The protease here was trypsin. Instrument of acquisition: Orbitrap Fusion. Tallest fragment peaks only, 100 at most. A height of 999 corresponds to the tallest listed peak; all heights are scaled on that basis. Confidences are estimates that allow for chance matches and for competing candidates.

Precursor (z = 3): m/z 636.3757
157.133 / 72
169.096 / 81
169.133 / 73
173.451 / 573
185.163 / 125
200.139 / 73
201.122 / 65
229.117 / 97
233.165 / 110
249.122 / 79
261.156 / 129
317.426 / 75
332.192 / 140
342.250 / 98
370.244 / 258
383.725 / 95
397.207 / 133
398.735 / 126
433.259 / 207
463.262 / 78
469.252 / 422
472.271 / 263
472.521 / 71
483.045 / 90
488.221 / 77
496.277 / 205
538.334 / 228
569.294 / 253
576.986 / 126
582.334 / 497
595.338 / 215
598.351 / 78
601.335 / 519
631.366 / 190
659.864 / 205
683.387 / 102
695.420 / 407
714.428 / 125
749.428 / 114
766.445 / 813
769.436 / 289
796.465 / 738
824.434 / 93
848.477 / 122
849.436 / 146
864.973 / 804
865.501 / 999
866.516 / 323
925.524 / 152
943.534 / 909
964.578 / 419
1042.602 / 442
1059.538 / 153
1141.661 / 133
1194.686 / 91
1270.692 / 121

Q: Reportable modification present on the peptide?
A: No modification to report.

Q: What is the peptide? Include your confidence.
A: KAGLPAVEVVFTILHAGGK (99%)

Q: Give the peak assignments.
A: 169.096 (internal PA) | 200.139 (b2) | 201.122 (internal VE-CO) | 229.117 (internal VE) | 249.122 (internal FT) | 261.156 (y3) | 332.192 (y4) | 342.250 (a4) | 370.244 (b4) | 383.725 (b8 2+) | 397.207 (internal PAVE) | 398.735 (y8 2+) | 433.259 (b9 2+) | 463.262 (y9-H2O 2+) | 469.252 (y5) | 472.271 (y9 2+) | 496.277 (internal PAVEV) | 538.334 (b6) | 582.334 (y6) | 695.420 (y7) | 766.445 (b8) | 769.436 (y15 2+) | 796.465 (y8) | 848.477 (b9-NH3) | 865.501 (b9) | 925.524 (y9-H2O) | 943.534 (y9) | 964.578 (b10) | 1042.602 (y10) | 1141.661 (y11) | 1194.686 (b12-H2O)

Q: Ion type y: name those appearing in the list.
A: y3, y4, y5, y6, y7, y8, y9, y10, y11 and y15.